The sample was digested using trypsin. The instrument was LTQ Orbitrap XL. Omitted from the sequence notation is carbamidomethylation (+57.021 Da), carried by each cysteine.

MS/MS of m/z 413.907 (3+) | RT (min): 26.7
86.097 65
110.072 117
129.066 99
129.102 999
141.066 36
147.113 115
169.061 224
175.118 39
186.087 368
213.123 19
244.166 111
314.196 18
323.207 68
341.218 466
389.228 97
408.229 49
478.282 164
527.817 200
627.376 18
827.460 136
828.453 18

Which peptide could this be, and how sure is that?
GQVKAESAKPPK (near certain)

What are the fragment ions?
* 147.113 = y1+ +K
* 244.166 = y2+ +P
* 341.218 = y3+ +P
* 627.376 = y6+ +SAK
* 314.196 = y6++
* 827.460 = y8+ +AE
* 478.282 = y9++ +K
* 527.817 = y10++ +V
* 186.087 = b2+ +GQ
* 129.102 = y1-H2O+
* 323.207 = y3-H2O+
* 169.061 = b2-NH3+
* 408.229 = p-NH3+++

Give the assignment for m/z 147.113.
That's y1+ at m/z 147.113, in other words the last residue (K), charge 1+.